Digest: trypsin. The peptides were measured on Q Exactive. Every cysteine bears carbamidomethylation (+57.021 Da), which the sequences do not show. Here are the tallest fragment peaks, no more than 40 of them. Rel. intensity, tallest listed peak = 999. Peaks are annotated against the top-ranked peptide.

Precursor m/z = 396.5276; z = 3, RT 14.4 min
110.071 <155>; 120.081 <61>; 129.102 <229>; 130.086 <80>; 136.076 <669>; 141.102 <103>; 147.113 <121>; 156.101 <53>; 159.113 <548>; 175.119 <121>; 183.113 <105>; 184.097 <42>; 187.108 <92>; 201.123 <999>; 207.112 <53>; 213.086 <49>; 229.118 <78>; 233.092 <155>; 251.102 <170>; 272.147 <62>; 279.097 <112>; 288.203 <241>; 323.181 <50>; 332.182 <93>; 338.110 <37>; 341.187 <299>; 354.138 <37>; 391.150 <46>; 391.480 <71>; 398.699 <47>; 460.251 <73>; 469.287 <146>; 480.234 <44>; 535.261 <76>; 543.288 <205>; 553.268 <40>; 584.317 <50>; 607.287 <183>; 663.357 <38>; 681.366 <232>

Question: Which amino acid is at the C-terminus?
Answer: Lysine (K).

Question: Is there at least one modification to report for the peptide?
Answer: No, there is none to report.

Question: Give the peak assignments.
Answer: 147.11 [y1], 469.29 [y4], 584.32 [y5], 681.37 [y6], 341.19 [y6++], 398.70 [y7++], 480.23 [y8++], 229.12 [b2], 129.10 [y1-H2O], 130.09 [y1-NH3], 663.36 [y6-H2O], 332.18 [y6-H2O++], 201.12 [a2], 213.09 [internal-DP], 251.10 [internal-YD-CO], 279.10 [internal-YD], 323.18 [internal-HGK], 535.26 [internal-PDHGK], 110.07 [immonium H], 136.08 [immonium Y]

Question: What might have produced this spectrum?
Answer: DLYDPDHGKK 99%